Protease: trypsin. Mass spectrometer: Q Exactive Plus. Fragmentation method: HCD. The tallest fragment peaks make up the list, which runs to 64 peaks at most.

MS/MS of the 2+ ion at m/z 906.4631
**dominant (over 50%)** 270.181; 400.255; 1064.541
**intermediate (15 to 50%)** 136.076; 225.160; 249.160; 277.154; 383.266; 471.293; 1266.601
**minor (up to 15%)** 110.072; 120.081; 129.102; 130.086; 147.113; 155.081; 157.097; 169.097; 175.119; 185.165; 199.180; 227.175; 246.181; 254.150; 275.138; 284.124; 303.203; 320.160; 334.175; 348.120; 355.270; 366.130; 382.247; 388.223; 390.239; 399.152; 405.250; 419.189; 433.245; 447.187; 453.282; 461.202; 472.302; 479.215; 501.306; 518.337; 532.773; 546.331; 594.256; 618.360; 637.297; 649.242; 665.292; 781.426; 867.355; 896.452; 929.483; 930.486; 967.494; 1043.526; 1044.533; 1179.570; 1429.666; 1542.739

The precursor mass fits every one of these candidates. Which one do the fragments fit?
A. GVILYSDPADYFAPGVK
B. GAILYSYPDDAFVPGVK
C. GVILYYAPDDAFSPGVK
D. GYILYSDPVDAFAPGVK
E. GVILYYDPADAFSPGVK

A - GVILYSDPADYFAPGVK.

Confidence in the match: secure
Explained peaks:
- 120.081: immonium F
- 129.102: a2
- 130.086: y1-NH3
- 136.076: immonium Y
- 147.113: y1
- 155.081: internal-PG
- 157.097: b2
- 169.097: internal-PA
- 199.180: internal-IL-CO
- 227.175: internal-IL
- 246.181: y2
- 249.160: internal-LY-CO
- 254.150: internal-PGV
- 270.181: b3
- 277.154: internal-LY
- 284.124: internal-DPA
- 303.203: y3
- 348.120: internal-YSD-H2O
- 355.270: a4
- 366.130: internal-YSD
- 382.247: y4-H2O
- 383.266: b4
- 390.239: internal-ILY
- 399.152: internal-DPAD
- 400.255: y4
- 447.187: internal-PADY
- 471.293: y5
- 479.215: internal-LYSD
- 518.337: a5
- 532.773: y10++
- 546.331: b5
- 594.256: internal-PADYF
- 618.360: y6
- 665.292: internal-PADYFA
- 781.426: y7
- 896.452: y8
- 967.494: y9
- 1064.541: y10
- 1179.570: y11
- 1266.601: y12
- 1429.666: y13
- 1542.739: y14